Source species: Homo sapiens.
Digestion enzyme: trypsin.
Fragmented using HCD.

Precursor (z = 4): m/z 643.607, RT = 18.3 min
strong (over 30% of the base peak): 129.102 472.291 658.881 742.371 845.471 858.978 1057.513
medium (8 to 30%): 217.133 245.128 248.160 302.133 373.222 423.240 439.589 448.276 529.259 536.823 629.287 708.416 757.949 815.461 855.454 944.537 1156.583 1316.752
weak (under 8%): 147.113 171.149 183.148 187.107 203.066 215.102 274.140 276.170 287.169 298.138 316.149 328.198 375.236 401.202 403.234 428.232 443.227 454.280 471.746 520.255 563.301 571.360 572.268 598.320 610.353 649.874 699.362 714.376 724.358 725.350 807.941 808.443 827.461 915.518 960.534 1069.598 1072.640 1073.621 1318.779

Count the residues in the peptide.
It contains 24 residues.

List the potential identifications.
KAQDEGLLSDVVPFKVPGKDTVTK (high, 99%)

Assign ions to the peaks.
y(1)-H2O 129.102; y(1) 147.113; internal DV-CO 187.107; internal SD 203.066; internal DV 215.102; internal PF-CO 217.133; internal PF 245.128; y(2) 248.160; internal FK 276.170; internal LSD-H2O 298.138; internal SDV 302.133; internal LSD 316.149; b(3) 328.198; internal PFK 373.222; internal FKV 375.236; internal SDVV 401.202; y(8) 2+ 423.240; b(8) 2+ 428.232; y(12) 3+ 439.589; b(4) 443.227; y(4) 448.276; b(9) 2+ 471.746; internal VPFK 472.291; b(10)-H2O 2+ 520.255; b(10) 2+ 529.259; y(10) 2+ 536.823; y(5) 563.301; b(5) 572.268; internal PGKDTV 598.320; y(11) 2+ 610.353; b(6) 629.287; y(12)-H2O 2+ 649.874; y(12) 2+ 658.881; y(13) 2+ 708.416; a(7) 714.376; b(7)-H2O 724.358; b(7)-NH3 725.350; b(7) 742.371; y(14) 2+ 757.949; y(15) 2+ 815.461; y(8)-H2O 827.461; y(8) 845.471; b(8) 855.454; y(16) 2+ 858.978; y(17) 2+ 915.518; y(9) 944.537; b(10) 1057.513; y(10) 1072.640; b(11) 1156.583; y(12) 1316.752